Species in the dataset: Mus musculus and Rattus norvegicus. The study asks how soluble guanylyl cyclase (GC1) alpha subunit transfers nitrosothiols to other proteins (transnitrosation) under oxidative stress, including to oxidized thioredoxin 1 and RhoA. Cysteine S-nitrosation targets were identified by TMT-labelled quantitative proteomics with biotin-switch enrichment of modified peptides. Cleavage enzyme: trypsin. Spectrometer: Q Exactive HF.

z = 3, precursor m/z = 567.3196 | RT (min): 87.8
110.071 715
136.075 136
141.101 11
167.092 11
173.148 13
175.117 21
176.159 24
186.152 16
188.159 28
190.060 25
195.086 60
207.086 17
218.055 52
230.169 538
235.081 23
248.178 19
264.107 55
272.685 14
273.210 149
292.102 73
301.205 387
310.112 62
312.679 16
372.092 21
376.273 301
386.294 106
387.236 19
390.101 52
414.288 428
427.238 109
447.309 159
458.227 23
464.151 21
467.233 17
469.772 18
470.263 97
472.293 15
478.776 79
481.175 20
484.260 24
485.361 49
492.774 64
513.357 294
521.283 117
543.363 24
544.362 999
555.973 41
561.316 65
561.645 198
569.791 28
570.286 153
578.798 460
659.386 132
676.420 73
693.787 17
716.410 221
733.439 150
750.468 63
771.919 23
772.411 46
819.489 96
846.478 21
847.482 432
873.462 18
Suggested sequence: (+229.16)-ALVYGNHGDPAK(+229.16)
Assignment confidence: 99%
Mods: a TMT 6/10/11-plex tag on the N-terminus and a TMT 6/10/11-plex tag on K12
Calculated mass: 1698.9459 Da
Precursor mass error: -5.2 ppm
Explained intensity: 87%
Backbone bonds with an ion: 11 of 11
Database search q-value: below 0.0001
Order not shown by the fragments: none
Explained peaks:
| m/z | ion |
|---|---|
| 110.071 | H immonium |
| 136.075 | Y immonium |
| 167.092 | int HG-CO |
| 195.086 | int HG |
| 230.169 | tag ion |
| 272.685 | y3++ |
| 273.210 | a1+ |
| 301.205 | b1+ |
| 310.112 | int HGD |
| 376.273 | y1+ |
| 386.294 | a2+ |
| 414.288 | b2+ |
| 427.238 | y6++ |
| 447.309 | y2+ |
| 484.260 | y7++ |
| 485.361 | a3+ |
| 492.774 | b7++ |
| 513.357 | b3+ |
| 521.283 | b8++ |
| 544.362 | y3+ |
| 561.316 | prec-H2O+++ |
| 561.645 | prec-NH3+++ |
| 569.791 | b9-H2O++ |
| 570.286 | b9-NH3++ |
| 578.798 | b9++ |
| 659.386 | y4+ |
| 676.420 | b4+ |
| 716.410 | y5+ |
| 733.439 | b5+ |
| 819.489 | a6+ |
| 847.482 | b6+ |